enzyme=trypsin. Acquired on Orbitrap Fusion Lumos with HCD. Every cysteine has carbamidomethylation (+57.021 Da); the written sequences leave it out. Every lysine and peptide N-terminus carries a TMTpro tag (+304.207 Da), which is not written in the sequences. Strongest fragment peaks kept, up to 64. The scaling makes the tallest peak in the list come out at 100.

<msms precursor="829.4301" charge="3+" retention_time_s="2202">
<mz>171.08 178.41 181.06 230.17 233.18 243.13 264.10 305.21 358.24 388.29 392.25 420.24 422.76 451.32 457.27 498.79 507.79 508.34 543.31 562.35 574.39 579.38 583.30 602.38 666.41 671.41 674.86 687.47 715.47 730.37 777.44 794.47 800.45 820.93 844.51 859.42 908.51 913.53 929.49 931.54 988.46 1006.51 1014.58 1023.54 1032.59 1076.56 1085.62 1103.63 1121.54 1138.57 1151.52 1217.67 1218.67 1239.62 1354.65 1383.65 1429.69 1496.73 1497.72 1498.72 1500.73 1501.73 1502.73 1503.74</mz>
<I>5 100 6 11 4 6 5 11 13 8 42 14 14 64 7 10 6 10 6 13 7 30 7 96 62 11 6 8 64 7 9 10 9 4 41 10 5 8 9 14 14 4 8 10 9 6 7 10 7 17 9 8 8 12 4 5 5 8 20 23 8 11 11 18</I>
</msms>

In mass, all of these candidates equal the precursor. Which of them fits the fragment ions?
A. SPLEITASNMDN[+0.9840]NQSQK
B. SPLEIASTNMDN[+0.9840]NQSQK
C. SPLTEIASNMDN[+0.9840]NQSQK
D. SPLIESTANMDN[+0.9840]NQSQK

D, which is SPLIESTANMDN[+0.9840]NQSQK. Per candidate, the matched b and y ions number 13 for A, 13 for B, 12 for C and 16 for D.

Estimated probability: 85%
Other candidates: SPLIESTANMDNN[+0.9840]QSQK (prob. 15%)
Fragment matches under the best match: IE internal 243.13 | cleaved tag 305.21 | b1 392.25 | y1 451.32 | y2-17 562.35 | a3 574.39 | y2 579.38 | b3 602.38 | y3 666.41 | a4 687.47 | b4 715.47 | y4-17 777.44 | y4 794.47 | b5 844.51 | y5 908.51 | b6-18 913.53 | b6 931.54 | y6-17 1006.51 | b7-18 1014.58 | y6 1023.54 | b7 1032.59 | b8-18 1085.62 | b8 1103.63 | y7-17 1121.54 | y7 1138.57 | b9 1217.67 | b9 13C 1218.67 | y9 1383.65